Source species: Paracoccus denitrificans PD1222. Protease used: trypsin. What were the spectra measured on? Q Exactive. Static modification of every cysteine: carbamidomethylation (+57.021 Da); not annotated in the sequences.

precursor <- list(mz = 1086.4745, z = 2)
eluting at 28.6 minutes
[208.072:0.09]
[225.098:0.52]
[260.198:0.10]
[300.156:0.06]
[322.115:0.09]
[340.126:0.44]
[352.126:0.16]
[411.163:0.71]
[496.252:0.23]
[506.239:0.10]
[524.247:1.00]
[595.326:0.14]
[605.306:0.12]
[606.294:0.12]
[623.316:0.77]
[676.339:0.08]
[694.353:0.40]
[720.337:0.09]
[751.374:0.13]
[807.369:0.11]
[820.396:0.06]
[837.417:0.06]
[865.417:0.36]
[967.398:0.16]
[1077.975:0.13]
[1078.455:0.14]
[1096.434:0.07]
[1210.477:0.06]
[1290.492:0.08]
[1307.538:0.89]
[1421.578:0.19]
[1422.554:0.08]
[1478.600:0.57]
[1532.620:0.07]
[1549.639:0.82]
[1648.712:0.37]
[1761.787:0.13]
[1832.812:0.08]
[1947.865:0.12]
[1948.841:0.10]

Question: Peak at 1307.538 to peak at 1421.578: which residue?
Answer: The difference is 114.040, which corresponds to asparagine (N), residue mass 114.043.

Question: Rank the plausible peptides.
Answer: SHDALVAGNPNECSNCGELK (high)

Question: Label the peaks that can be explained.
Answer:
524.247 b5
1307.538 y11
1549.639 y14
623.316 b6
411.163 b4
1478.600 y13
225.098 b2
340.126 b3
694.353 b7
1648.712 y15
865.417 b9
496.252 a5
1421.578 y12
967.398 y8
1761.787 y16
751.374 b8
606.294 y5
1947.865 y18
605.306 b6-H2O
807.369 y7
506.239 b5-H2O
260.198 y2
720.337 y6
322.115 b3-H2O
676.339 b7-H2O
1096.434 y9
1532.620 y14-NH3
300.156 int. DAL
837.417 a9
1210.477 y10

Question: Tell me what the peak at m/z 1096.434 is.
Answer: The identity of the m/z 1096.434 peak is y9: the last 9 residues (ECSNCGELK), charge 1+.

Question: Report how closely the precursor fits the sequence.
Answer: Since the calculated m/z is 1086.4759, the error works out to -1.3 ppm.

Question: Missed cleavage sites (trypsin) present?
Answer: Zero missed sites.

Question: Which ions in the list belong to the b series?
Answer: b2, b3, b4, b5, b6, b7, b8 and b9.